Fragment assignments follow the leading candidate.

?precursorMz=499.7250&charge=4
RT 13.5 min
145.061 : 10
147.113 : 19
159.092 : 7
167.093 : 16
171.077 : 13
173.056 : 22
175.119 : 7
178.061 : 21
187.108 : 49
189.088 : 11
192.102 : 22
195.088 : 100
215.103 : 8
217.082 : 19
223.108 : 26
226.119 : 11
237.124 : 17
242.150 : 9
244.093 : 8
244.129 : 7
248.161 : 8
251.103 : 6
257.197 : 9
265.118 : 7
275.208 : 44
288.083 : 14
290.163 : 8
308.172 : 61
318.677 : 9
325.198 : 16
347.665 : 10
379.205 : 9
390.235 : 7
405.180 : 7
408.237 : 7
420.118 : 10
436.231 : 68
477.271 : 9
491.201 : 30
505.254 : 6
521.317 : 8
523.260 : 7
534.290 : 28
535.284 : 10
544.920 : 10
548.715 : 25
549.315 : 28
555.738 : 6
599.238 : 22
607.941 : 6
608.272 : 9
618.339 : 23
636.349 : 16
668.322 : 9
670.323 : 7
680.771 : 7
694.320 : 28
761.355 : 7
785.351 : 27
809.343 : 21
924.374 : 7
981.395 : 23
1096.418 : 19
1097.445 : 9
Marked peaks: 147.113 [y1+ +K] | 275.208 [y2+ +K] | 390.235 [y3+ +D] | 477.271 [y4+ +S] | 534.290 [y5+ +G] | 694.320 [y6+ +C[Carbamidomethyl]] | 347.665 [y6++] | 809.343 [y7+ +D] | 405.180 [y7++] | 924.374 [y8+ +D] | 981.395 [y9+ +G] | 491.201 [y9++] | 1096.418 [y10+ +D] | 548.715 [y10++] | 599.238 [y11++ +T] | 680.771 [y12++ +Y] | 195.088 [b2+ +GH] | 308.172 [b3+ +I] | 436.231 [b4+ +Q] | 549.315 [b5+ +L] | 636.349 [b6+ +S] | 318.677 [b6++] | 257.197 [y2-H2O+] | 187.108 [y3-NH3++] | 290.163 [b3-H2O+] | 618.339 [b6-H2O+] | 167.093 [a2+] | 408.237 [a4+] | 521.317 [a5+] | 145.061 [internal GS] | 173.056 [internal DG] | 189.088 [internal TD-CO] | 217.082 [internal TD] | 223.108 [internal SY-CO] | 237.124 [internal YT-CO] | 242.150 [internal IQ] | 244.129 [internal DK] | 251.103 [internal SY] | 265.118 [internal YT] | 288.083 [internal DGD] | 420.118 [internal DC[Carbamidomethyl]GS]
Proposed peptide: GHIQLSYTDGDDC[Carbamidomethyl]GSDKK - 99%
Molecular formula: C81H126N24O33S | Calculated mass: 1994.8640 Da | Intensity explained: 78% | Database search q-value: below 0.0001 | Species: Mus musculus | Measured neutral mass: 1994.871 Da | Order not shown by the fragments: G1-H2

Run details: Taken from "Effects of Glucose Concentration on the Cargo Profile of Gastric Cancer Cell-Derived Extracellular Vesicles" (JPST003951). The sample was taken from Mus musculus. Experimental condition: strain: GAN-KP gastric cancer cells; material: extracellular vesicles from conditioned medium. Digested with trypsin. Source instrument: Q Exactive.